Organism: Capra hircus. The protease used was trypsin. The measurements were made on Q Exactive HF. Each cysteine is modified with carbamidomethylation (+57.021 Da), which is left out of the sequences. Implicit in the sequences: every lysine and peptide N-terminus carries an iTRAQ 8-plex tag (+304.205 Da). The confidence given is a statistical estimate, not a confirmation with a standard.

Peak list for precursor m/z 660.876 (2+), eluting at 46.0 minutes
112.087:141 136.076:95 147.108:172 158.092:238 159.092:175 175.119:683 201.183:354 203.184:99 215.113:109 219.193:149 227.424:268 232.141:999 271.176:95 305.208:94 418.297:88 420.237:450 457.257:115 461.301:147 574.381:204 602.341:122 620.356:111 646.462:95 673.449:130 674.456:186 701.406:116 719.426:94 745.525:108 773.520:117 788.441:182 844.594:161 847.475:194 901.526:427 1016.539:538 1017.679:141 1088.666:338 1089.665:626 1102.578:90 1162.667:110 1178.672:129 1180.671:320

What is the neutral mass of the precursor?
By the relation M = (m/z − 1.00728) × 2, M is 1319.737 Da.

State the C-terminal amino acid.
Arginine, R.

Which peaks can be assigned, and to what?
175.12 y1+ +R | 602.34 y4+ +QWL | 701.41 y5+ +V | 788.44 y6+ +S | 901.53 y7+ +I | 420.24 b1+ +D | 620.36 b3+ +IS | 719.43 b4+ +V | 847.48 b5+ +Q | 158.09 y1-NH3+ | 271.18 y2-NH3+ | 457.26 y3-NH3+ | 1016.54 b6-NH3+ | 112.09 imm. R-NH3 | 159.09 imm. W

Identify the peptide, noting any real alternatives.
#1 DISVQWLR (prob. 99%)

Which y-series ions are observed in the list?
y1, y4, y5, y6 and y7.

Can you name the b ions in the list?
b1, b3, b4 and b5.

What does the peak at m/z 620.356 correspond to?
m/z 620.356 = b3+; the first 3 residues (DIS), charge 1+.